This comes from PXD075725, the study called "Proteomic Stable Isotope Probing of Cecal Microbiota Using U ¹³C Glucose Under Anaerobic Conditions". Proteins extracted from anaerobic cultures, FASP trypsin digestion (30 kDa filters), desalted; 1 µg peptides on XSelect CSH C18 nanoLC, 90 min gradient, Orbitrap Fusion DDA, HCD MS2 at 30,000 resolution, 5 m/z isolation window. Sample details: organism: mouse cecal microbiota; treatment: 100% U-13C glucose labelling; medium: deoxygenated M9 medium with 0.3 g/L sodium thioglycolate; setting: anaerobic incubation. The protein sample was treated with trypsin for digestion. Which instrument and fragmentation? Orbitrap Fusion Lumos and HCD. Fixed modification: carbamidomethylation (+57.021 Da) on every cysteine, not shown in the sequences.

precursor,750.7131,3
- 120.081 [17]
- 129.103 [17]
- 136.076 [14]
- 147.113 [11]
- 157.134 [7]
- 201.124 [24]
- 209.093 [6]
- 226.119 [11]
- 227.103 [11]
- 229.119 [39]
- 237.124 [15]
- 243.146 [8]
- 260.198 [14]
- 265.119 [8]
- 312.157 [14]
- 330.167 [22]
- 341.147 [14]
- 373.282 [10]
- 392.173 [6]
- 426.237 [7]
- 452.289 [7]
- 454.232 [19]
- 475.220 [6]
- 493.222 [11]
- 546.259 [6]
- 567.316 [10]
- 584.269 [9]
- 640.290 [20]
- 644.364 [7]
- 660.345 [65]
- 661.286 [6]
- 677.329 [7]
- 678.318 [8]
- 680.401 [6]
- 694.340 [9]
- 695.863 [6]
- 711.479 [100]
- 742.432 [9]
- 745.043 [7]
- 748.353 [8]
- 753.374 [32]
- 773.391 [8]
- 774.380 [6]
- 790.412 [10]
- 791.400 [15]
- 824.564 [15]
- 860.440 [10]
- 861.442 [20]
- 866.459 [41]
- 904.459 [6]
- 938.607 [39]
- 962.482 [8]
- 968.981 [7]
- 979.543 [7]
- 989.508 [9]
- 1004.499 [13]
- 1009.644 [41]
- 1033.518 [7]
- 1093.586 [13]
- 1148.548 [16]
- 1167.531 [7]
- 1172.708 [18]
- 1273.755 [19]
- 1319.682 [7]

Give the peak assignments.
120.081 = immonium F, 129.103 = y1-H2O, 147.113 = y1, 226.119 = b2-NH3, 243.146 = b2, 677.329 = b6, 745.043 = prec-NH3+++, 748.353 = y6, 773.391 = b7-NH3, 790.412 = b7, 861.442 = b8, 904.459 = y16++, 962.482 = y8, 968.981 = y17++, 989.508 = b9, 1004.499 = y18++, 1033.518 = y9, 1148.548 = y10

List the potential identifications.
NKAESFIAQIDATLEDNKDK
Probability correct: 0.99